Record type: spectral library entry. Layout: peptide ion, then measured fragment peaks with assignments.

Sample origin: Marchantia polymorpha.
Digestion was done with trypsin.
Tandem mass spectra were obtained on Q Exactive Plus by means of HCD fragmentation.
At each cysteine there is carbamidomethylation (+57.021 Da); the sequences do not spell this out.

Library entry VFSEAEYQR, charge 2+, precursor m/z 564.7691
(101.071,6%) imm Q
(104.071,6%)
(120.081,92%) imm F
(129.102,26%)
(130.086,12%)
(131.118,20%)
(133.042,6%)
(136.075,25%) imm Y
(143.118,8%)
(145.097,7%)
(147.113,19%)
(149.023,41%)
(159.077,9%)
(171.113,9%)
(173.128,12%)
(175.119,25%) y1
(183.076,6%)
(183.112,10%)
(185.164,9%)
(201.123,6%)
(213.160,7%)
(217.081,10%)
(219.149,63%) a2
(225.123,11%)
(226.119,6%)
(228.134,8%)
(242.149,19%)
(246.127,34%)
(247.144,19%) b2
(248.161,13%)
(249.159,8%)
(258.144,7%)
(274.121,7%)
(292.129,6%)
(301.186,9%)
(334.175,8%) b3
(395.229,8%)
(399.190,6%)
(416.223,6%)
(449.209,6%) y3-NH3
(466.240,15%) y3
(499.260,12%)
(510.253,13%)
(515.292,7%)
(586.351,6%)
(595.285,15%) y4
(613.366,7%)
(614.366,9%)
(630.314,13%)
(666.317,25%) y5
(729.378,9%)
(737.385,24%)
(756.309,8%)
(791.365,8%)
(795.360,18%) y6
(800.431,10%)
(855.371,21%)
(870.390,9%)
(882.394,100%) y7
(887.453,75%)
(928.389,12%)
(942.434,6%)
(1029.458,10%) y8
(1078.782,6%)
Confidence: near certain, 99%

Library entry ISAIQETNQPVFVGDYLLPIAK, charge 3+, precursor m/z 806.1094
(101.072,7%) imm Q
(120.081,52%) imm F
(129.102,8%) y1-H2O
(136.076,17%) imm Y
(147.112,6%) y1
(169.133,37%) internal-PV-CO
(173.128,15%) a2
(183.113,7%) b2-H2O
(183.149,8%) internal-LP-CO
(197.128,18%) internal-PV
(201.123,20%) b2
(211.144,6%) internal-LP
(218.149,17%) y2
(219.149,19%) internal-VF-CO
(243.108,6%) internal-NQ
(247.144,7%) internal-VF
(254.149,16%) b3-H2O
(272.160,13%) b3
(282.180,9%) internal-PIA
(336.119,8%) internal-GDY
(344.155,6%) internal-TNQ
(344.197,12%) internal-PVF
(357.248,11%) a4
(383.228,5%)
(385.244,13%) b4
(400.218,5%) internal-SAIQ
(419.192,5%) internal-FVGD
(428.286,100%) y4
(429.223,4%)
(437.732,7%)
(449.202,8%) internal-GDYL
(473.197,7%) internal-QETN
(493.250,28%)
(513.301,11%) b5
(529.262,6%)
(541.370,20%) y5
(541.777,10%)
(562.286,5%)
(577.313,4%)
(584.234,5%)
(591.312,9%)
(601.257,7%)
(642.346,8%) b6
(654.454,15%) y6
(659.326,7%)
(743.392,5%) b7
(817.519,14%) y7
(837.389,4%)
(857.440,6%) b8
(872.407,5%)
(874.457,7%)
(932.546,10%) y8
(952.453,26%)
(967.492,7%)
(968.466,15%) b9-NH3
(985.492,55%) b9
(989.564,65%) y9
(1052.510,13%)
(1088.636,22%) y10
(1109.052,7%)
(1181.611,12%) b11
(1235.701,36%) y11
(1328.678,5%) b12
(1431.827,9%) y13
Confidence: near certain, 99%